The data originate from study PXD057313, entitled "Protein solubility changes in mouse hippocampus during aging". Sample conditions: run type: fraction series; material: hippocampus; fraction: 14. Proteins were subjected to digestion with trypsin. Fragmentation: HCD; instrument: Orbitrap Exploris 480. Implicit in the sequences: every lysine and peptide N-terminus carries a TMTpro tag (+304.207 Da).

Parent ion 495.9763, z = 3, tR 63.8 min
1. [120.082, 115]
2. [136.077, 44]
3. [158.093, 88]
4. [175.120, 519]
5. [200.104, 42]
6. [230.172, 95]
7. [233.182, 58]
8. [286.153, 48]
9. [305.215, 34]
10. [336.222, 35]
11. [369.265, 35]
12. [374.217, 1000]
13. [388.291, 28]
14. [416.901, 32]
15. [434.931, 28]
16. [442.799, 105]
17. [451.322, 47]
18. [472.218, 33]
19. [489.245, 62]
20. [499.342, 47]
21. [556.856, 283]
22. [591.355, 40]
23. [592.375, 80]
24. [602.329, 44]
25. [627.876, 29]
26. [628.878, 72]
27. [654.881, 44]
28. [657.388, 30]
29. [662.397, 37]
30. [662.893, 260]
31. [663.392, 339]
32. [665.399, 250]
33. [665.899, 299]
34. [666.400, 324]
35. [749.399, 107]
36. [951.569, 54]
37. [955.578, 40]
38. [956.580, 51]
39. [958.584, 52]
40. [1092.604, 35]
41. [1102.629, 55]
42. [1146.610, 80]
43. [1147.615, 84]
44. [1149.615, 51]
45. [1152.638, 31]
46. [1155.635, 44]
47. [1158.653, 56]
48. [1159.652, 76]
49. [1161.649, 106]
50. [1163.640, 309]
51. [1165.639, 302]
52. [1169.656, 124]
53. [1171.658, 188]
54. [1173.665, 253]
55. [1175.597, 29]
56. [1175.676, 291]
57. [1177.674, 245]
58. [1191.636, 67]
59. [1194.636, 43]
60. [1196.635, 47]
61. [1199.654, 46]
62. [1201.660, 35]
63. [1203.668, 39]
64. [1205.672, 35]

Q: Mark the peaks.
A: y_1+ +R (175.120); y_3+ +AQ (374.217); y_4+ +D (489.245); y_5+ +L (602.329); y_6+ +F (749.399); b_1++ +K (369.265); b_2++ +F (442.799); b_3++ +L (499.342); b_4++ +D (556.856); b_5++ +A (592.375); y_1-NH3+ (158.093); y_2-NH3+ (286.153); y_4-NH3+ (472.218); Imm-F (120.082); tag ion (305.215)

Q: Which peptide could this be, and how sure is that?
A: KFLDAQR (confidence 99%)